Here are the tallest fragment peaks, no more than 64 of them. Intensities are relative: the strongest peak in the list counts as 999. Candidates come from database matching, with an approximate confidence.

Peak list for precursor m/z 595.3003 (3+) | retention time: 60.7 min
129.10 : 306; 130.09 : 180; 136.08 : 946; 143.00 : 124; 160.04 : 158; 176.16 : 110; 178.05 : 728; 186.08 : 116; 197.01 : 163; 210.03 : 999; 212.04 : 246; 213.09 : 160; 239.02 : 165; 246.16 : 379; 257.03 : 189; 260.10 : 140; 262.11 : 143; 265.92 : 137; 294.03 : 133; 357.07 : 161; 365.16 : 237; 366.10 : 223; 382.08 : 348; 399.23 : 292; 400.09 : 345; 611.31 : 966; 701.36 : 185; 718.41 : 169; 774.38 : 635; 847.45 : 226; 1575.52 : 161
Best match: RIEPDYYETEKNVK, probability 90%
PTMs: none | Formula: C79H122N20O27 | Theoretical neutral mass: 1782.8788 Da | Error: +0.1 ppm | Matched intensity: 39% | Order not shown by the fragments: R1-E3, P4-D5, T9-K14
Interpreted peaks:
mz,ion
611.31,b5
136.08,imm. Y
774.38,b6
129.10,y1-H2O
399.23,b3
847.45,y7
130.09,y1-NH3
718.41,y6

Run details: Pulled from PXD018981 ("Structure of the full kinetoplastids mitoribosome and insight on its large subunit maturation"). Organisms in this study: Leishmania tarentolae and Trypanosoma cruzi cruzi. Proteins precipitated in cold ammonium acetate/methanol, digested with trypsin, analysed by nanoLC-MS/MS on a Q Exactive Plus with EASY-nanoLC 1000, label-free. Enzyme: trypsin.